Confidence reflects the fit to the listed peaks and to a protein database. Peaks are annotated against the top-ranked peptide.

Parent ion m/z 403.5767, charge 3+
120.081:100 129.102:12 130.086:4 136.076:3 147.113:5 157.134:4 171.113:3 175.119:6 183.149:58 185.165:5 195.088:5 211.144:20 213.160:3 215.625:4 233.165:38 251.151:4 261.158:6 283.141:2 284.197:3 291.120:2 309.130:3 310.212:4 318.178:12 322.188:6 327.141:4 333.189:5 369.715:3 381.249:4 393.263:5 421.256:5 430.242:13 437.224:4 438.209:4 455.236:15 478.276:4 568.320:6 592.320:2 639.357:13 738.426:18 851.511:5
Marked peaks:
147.113 → y1 +K
318.178 → y3 +GN
455.236 → y4 +H
568.320 → y5 +L
639.357 → y6 +A
738.426 → y7 +V
369.715 → y7++
851.511 → y8 +I
261.158 → b2 +FL
129.102 → y1-H2O
130.086 → y1-NH3
437.224 → y4-H2O
438.209 → y4-NH3
233.165 → a2
171.113 → int VA
183.149 → int LP-CO
185.165 → int IV-CO
195.088 → int HG
211.144 → int LP
213.160 → int IV
251.151 → int LH
284.197 → int IVA
309.130 → int HGN
310.212 → int PIV
322.188 → int ALH
381.249 → int PIVA
421.256 → int VALH
120.081 → imm F
Sequence: FLPIVALHGNK (almost certain)
Mods: none
Molecular formula: C58H93N15O13
Calculated monoisotopic mass: 1207.7077 Da
Precursor mass error: +0.4 ppm
Intensity explained: 87%
Backbone bonds with an ion: 8 of 10
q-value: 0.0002

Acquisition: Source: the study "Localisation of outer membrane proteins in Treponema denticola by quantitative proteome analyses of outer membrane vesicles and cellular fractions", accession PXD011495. Sample from Treponema denticola ATCC 35405. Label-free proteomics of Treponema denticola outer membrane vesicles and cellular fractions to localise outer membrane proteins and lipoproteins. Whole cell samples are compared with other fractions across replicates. Digestion: trypsin. Measured on Q Exactive.